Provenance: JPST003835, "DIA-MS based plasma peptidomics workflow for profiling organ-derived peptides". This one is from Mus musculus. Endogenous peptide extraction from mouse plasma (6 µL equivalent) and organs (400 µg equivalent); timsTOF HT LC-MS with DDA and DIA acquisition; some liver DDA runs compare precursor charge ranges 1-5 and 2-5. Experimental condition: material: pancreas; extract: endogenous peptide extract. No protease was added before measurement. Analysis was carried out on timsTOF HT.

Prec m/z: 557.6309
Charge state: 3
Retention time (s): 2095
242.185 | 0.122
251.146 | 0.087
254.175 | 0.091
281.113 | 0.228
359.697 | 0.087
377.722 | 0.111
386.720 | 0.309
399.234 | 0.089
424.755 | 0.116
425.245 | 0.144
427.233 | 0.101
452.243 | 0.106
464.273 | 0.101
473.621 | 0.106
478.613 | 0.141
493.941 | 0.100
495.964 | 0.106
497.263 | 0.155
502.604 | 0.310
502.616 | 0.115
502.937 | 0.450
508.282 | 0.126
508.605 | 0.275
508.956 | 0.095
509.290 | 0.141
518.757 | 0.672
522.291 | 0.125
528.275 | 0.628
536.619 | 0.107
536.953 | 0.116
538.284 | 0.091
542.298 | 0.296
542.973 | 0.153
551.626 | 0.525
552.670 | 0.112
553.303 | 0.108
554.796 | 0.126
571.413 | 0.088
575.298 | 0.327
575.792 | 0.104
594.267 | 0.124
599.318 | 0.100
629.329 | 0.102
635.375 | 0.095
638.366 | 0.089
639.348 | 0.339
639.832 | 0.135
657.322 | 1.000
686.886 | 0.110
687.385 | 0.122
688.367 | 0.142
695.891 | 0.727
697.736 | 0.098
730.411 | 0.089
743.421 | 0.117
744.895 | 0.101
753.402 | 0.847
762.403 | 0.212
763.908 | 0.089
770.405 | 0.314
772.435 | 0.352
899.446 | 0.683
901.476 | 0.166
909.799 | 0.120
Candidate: RELEELEHLKLDF
Confidence: 99%
Runners-up: none in contention
Mods: none; Calculated monoisotopic mass: 1669.8675 Da; Matched intensity: 58%; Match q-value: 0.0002; Observed mass: 1669.871 Da; Residues whose order the peaks leave open: R1-L3
Peaks accounted for: y2 at 281.11, y4 at 522.29, y5 at 635.38, y6 at 772.44, y6++ at 386.72, y7 at 901.48, b3 at 399.23, b4 at 528.28, b5 at 657.32, b6 at 770.41, b7 at 899.45, b8++ at 518.76, b9++ at 575.30, b10++ at 639.35, b11++ at 695.89, b12++ at 753.40, b11-H2O++ at 686.89, b12-NH3++ at 744.90, a5 at 629.33, p-H2O+++ at 551.63, internal LK at 242.19, b11-H2O++ iso1 at 687.39